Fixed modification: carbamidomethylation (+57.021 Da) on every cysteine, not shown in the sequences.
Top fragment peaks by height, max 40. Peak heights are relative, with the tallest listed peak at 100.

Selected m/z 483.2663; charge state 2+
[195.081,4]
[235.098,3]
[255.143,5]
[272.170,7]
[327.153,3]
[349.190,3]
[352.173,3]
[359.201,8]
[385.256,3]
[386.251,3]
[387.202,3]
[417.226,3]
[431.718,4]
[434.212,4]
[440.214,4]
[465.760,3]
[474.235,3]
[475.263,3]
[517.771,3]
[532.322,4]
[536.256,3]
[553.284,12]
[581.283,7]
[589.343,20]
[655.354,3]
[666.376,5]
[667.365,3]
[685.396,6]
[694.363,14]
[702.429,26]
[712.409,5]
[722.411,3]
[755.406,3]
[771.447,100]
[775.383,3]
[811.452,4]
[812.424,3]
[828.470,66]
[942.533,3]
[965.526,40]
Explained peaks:
  272.170 y2
  385.256 y3
  532.322 y4
  589.343 y5
  702.429 y6
  771.447 y7
  828.470 y8
  434.212 b5
  581.283 b6
  694.363 b7
  255.143 y2-NH3
  685.396 y6-NH3
  387.202 b8-H2O²⁺
  553.284 a6
  965.526 precursor
Peptide call: HGS[Dehydrated]LGFLPR, strong
Modifications: dehydration on S3; Error: -6.5 ppm; Cleavages seen: 7 of 8; Neutral mass: 964.518 Da; Residues the ladder does not order: P8-R9

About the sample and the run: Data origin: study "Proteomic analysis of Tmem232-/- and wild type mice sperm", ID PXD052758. The sample comes from Mus musculus. Digestion: trypsin. Recorded on timsTOF Pro. Processing: isotope clusters collapsed and converted to charge 1; other peaks left as measured.